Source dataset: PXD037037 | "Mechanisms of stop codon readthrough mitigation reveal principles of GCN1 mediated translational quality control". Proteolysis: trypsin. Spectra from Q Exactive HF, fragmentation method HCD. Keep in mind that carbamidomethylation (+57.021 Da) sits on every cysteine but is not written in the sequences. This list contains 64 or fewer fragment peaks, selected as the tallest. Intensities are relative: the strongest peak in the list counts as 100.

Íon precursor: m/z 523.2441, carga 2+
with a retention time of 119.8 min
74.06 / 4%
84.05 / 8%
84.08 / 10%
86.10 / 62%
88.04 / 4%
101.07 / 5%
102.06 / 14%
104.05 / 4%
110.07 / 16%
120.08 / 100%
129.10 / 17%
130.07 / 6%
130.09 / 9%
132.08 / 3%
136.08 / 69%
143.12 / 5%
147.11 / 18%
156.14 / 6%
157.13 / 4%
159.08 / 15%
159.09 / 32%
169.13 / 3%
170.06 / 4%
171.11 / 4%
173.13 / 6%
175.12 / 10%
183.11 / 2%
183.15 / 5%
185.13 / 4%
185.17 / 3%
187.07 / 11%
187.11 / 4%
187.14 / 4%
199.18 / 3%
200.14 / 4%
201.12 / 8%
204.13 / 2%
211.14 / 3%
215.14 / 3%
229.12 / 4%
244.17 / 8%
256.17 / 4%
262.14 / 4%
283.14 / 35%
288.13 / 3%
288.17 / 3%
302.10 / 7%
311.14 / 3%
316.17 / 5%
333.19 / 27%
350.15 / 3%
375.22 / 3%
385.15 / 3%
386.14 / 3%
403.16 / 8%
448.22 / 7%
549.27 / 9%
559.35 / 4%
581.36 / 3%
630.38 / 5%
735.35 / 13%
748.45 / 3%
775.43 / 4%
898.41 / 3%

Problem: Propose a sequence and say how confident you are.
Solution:
#1 FYWTDWK | 0.99

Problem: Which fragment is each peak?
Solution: 74.06: imm T, 84.08: imm K-NH3, 88.04: imm D, 120.08: imm F, 129.10: y1-H2O+, 130.09: y1-NH3+, 136.08: imm Y, 147.11: y1+, 159.09: imm W, 283.14: a2+, 288.13: int WT, 311.14: b2+, 316.17: y2-NH3+, 333.19: y2+, 350.15: int YW, 385.15: int WTD-H2O, 403.16: int WTD, 448.22: y3+, 549.27: y4+, 735.35: y5+, 898.41: y6+
Another precursor seems to contribute: DADIAALLDK, charge 2, m/z 522.78; its peaks: 187.07: b2+, 262.14: y2+, 302.10: b3+, 375.22: y3+, 559.35: y5+, 630.38: y6+